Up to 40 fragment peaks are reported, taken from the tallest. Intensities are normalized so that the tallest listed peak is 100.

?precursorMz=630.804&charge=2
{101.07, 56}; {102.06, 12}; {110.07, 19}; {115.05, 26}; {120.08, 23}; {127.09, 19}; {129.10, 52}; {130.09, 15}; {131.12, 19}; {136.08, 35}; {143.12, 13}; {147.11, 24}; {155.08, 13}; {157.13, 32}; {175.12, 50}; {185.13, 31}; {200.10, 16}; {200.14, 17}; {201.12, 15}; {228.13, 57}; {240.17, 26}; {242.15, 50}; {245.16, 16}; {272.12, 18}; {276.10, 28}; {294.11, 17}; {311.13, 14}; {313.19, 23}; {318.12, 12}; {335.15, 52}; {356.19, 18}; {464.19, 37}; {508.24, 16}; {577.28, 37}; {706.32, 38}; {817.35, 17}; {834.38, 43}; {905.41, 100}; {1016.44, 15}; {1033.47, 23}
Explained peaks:
175.12 → y1
335.15 → y2
464.19 → y3
577.28 → y4
706.32 → y5
834.38 → y6
905.41 → y7
1033.47 → y8
115.05 → b1
228.13 → b2
356.19 → b3
318.12 → y2-NH3
817.35 → y6-NH3
1016.44 → y8-NH3
508.24 → y8-H2O 2+
200.14 → a2
200.10 → int QA
242.15 → int LQ
313.19 → int LQA
101.07 → imm. Q
102.06 → imm. E
Likeliest peptide: (+43.01)-ALQAQEIEC(+57.02)R, high, 99%
Elemental formula: C50H85N17O19S; Order taken from the database: none

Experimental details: The analysed material came from Homo sapiens. Experimental condition: material: lung tissue; clinical group: lung squamous cell carcinoma tumor; method: label-free LC-MS/MS, Q Exactive, basic reversed-phase fractionation; fraction: bRPLC fraction 11. The proteins were cleaved with trypsin. Peptide fragmentation: HCD.